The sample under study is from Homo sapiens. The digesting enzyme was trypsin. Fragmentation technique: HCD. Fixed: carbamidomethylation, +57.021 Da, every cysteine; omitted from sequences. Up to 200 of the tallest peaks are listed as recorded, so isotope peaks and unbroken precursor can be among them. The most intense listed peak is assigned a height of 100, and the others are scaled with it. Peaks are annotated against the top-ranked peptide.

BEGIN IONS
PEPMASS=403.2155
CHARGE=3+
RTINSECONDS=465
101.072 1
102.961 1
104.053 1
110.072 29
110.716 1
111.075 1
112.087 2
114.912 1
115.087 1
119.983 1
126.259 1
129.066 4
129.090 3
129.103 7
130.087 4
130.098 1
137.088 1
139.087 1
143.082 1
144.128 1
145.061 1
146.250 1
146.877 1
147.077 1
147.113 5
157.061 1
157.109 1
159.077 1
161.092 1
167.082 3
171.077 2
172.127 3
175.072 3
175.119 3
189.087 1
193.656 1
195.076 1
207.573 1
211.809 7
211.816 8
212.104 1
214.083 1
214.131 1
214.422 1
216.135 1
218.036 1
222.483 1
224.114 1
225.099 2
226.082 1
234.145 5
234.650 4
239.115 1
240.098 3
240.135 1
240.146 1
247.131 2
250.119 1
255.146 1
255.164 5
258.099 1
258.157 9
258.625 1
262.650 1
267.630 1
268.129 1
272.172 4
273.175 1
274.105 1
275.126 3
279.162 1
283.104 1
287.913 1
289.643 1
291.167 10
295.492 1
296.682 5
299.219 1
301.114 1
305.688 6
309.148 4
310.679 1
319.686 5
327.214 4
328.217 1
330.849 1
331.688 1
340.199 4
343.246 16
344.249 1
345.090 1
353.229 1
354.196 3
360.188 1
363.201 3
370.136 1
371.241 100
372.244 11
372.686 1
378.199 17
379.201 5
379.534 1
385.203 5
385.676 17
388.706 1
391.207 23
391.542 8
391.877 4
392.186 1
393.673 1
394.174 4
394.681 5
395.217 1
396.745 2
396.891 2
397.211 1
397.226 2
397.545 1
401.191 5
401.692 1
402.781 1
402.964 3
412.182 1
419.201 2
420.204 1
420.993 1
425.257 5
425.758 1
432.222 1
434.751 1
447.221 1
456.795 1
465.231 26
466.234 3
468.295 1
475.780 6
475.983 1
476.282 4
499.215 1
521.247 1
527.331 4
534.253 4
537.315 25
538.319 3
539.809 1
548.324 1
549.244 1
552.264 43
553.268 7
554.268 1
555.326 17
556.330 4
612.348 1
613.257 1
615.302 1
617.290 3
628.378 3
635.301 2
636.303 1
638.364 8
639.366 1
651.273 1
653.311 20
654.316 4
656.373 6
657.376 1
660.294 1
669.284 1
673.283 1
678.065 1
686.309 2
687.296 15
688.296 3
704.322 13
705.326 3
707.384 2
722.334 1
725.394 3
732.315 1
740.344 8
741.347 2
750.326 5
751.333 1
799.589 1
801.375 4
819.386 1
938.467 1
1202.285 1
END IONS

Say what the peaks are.
R-NH3 immonium: 112.087
y1-H2O: 129.103
y1-NH3: 130.087
internal SG: 145.061
internal SS-CO: 147.077
y1: 147.113
internal SS-H2O: 157.061
internal ST-CO: 161.092
internal ST-H2O: 171.077
internal SS: 175.072
internal ST: 189.087
y2-H2O: 216.135
y5-H2O++: 224.114
y2: 234.145
b4++: 234.650
b2-H2O: 240.146
b2: 258.157
y6-H2O++: 267.630
y3: 291.167
b6-H2O++: 319.686
a3: 343.246
a3 iso1: 344.249
b3-H2O: 353.229
y4-H2O: 360.188
b7-H2O++: 363.201
b3: 371.241
b3 iso1: 372.244
y4: 378.199
y4 iso1: 379.201
precursor-H2O+++: 397.211
precursor-H2O+++ iso1: 397.545
y9++: 419.201
y5-H2O: 447.221
y5: 465.231
y5 iso1: 466.234
b4: 468.295
a5: 527.331
y6-H2O: 534.253
b5-H2O: 537.315
b5-H2O iso1: 538.319
y6: 552.264
y6 iso1: 553.268
y6 iso2: 554.268
b5: 555.326
b5 iso1: 556.330
a6: 628.378
y7-H2O: 635.301
y7-H2O iso1: 636.303
b6-H2O: 638.364
b6-H2O iso1: 639.366
y7: 653.311
y7 iso1: 654.316
b6: 656.373
b6 iso1: 657.376
y8-H2O: 722.334
b7-H2O: 725.394
y8: 740.344
y8 iso1: 741.347
y9-H2O: 819.386

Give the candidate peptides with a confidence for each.
RTLPSTSSSGSK - firm

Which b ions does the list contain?
b2, b3, b4, b5 and b6.